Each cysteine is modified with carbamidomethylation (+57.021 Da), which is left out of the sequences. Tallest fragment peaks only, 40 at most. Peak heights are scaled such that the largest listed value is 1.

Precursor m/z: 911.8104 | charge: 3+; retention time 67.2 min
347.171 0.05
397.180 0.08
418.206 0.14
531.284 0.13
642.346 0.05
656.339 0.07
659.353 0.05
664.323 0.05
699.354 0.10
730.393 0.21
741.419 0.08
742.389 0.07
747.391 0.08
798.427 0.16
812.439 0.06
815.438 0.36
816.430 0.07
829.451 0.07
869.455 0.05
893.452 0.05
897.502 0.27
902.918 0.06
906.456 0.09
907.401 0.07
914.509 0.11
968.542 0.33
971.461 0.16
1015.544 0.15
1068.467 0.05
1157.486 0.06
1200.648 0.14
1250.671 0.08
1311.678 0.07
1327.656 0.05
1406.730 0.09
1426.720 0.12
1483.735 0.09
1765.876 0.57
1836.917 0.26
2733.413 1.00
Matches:
1. GVKDEGLVVAPGQGPEGQTVGNIIAGDR (fairly high)
Mods: none
Precursor error: +0.0 ppm
Cleavages seen: 13 of 27
Precursor neutral mass: 2732.409 Da
Peaks accounted for: {"y3": 347.171, "y4": 418.206, "y5": 531.284, "y13-H2O^2+": 656.339, "b7": 699.354, "y15^2+": 742.389, "b8": 798.427, "y8": 815.438, "b9": 897.502, "y9": 914.509, "b10": 968.542, "y10": 1015.544, "y12": 1200.648, "b13": 1250.671, "y13-H2O": 1311.678, "y14": 1426.720, "y15": 1483.735, "y18": 1765.876, "y19": 1836.917, "precursor": 2733.413}

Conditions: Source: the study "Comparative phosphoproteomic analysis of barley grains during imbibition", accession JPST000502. Sample conditions: organism: Hordeum vulgare; strain: Golden Promise; material: embryo; extract: phosphopeptide enrichment (HAMMOC, titania). Enzyme: trypsin. The experiment used TripleTOF 5600 as its mass spectrometer.